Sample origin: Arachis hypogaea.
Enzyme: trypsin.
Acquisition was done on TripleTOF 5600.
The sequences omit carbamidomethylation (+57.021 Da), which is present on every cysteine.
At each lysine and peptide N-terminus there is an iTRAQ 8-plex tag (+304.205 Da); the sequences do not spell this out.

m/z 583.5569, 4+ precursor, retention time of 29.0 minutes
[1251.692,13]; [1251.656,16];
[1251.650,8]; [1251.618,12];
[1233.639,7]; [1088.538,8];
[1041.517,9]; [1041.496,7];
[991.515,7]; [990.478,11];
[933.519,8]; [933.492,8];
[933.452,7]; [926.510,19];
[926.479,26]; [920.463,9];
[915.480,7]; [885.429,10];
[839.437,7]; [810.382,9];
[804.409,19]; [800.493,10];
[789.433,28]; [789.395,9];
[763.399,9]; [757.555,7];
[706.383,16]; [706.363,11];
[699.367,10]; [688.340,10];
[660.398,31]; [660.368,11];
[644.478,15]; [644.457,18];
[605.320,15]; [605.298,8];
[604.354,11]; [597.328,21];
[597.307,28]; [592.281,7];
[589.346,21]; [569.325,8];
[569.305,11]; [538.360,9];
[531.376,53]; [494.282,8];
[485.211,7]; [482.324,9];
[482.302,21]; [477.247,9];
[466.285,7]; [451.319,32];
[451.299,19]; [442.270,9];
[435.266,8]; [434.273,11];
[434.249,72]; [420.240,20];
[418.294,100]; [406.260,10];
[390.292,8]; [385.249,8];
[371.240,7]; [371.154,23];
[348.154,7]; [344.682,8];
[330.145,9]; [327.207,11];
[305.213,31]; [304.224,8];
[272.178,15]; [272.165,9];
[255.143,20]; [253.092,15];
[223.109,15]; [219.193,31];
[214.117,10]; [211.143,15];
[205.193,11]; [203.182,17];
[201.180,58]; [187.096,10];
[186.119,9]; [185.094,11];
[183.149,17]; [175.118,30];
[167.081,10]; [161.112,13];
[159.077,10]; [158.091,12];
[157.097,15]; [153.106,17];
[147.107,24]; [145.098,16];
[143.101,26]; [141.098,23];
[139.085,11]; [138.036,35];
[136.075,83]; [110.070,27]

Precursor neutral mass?
With 1.00728 as the proton mass, (m/z − 1.00728) × 4 = 2330.198 Da.

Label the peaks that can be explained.
mz,ion
110.070,immonium H
136.075,immonium Y
158.091,y1-NH3
175.118,y1
255.143,y2-NH3
305.213,intact tag
330.145,int. YPS-H2O
348.154,int. YPS
371.154,int. PSAD
371.240,y3
406.260,a1
434.249,b1
442.270,y4
485.211,int. HEAF
569.325,a2
589.346,y5
597.328,b2
763.399,b4-H2O
789.433,y7
926.479,y8
1041.517,y9
1233.639,y11-H2O
1251.650,y11

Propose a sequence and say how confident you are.
1. EYPSADIPLDHEAFAVPR (very high)

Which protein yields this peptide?
Purple acid phosphatase (Ahy_A01g001269, A0A445EMV2), residues 55 to 72.

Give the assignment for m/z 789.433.
The peak at m/z 789.433 is the ion y7, which here means the last 7 residues (EAFAVPR), charge 1+.

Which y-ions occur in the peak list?
y1, y3, y4, y5, y7, y8, y9 and y11.

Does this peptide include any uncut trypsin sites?
No, none.